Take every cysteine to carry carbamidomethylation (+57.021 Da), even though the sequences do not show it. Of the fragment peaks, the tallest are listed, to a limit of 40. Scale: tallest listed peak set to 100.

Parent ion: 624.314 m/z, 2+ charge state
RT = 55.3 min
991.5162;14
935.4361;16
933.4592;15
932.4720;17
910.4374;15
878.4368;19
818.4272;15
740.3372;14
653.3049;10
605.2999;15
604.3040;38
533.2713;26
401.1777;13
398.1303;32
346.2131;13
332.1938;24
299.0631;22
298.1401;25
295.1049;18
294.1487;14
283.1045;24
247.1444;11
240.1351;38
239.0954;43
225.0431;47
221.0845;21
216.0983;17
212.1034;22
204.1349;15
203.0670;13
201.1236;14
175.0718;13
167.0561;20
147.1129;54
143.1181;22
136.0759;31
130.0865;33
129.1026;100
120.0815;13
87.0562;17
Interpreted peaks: 87.06 (imm N), 129.10 (y1-H2O), 130.09 (y1-NH3), 147.11 (y1), 175.07 (a2), 203.07 (b2), 204.13 (y2), 298.14 (b3-H2O), 332.19 (y4), 533.27 (y6), 604.30 (y7), 818.43 (y9), 932.47 (y10)
Possible peptides:
  DSINTLASNGAGK | 99%
Elemental formula: C50H86N16O21
Measured neutral mass: 1246.613 Da
Order not fixed by the main ion series: D1-S2, T5-L6, S8-N9, G10-A11

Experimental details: The sample analysed here came from Glycine max. Sample details: material: leaf; setting: growth chamber, vermiculite; time: 28 days after planting. Digestion enzyme: trypsin. Instrument = Q Exactive HF.